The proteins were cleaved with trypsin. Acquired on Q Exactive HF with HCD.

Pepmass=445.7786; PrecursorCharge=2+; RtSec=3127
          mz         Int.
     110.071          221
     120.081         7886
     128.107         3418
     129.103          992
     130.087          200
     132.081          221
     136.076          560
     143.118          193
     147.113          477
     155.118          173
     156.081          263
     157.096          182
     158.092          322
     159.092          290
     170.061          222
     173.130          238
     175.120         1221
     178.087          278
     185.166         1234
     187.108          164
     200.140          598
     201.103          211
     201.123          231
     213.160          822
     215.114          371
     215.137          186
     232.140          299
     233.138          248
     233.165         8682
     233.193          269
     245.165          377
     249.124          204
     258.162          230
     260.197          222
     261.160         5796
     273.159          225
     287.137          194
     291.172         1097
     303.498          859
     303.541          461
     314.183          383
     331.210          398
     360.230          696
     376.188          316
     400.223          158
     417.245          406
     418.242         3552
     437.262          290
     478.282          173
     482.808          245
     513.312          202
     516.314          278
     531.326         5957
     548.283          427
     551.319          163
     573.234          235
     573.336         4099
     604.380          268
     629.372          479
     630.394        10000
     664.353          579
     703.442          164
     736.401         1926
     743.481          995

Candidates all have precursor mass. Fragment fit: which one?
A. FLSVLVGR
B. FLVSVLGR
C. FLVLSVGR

It's C: FLVLSVGR. b and y ions matched: 6 for A, 7 for B and 9 for C.

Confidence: high
Peaks accounted for:
y1: 175.12
y2: 232.14
y3: 331.21
y4: 418.24
y5: 531.33
y6: 630.39
y7: 743.48
b2: 261.16
b3: 360.23
y1-NH3: 158.09
y2-NH3: 215.11
y3-NH3: 314.18
y5-H2O: 513.31
a2: 233.17
parent-NH3++: 437.26
internal VG-CO: 129.10
internal VG: 157.10
internal LS-CO: 173.13
internal LV-CO: 185.17
internal SV: 187.11
internal LS: 201.12
internal LV: 213.16
F immonium: 120.08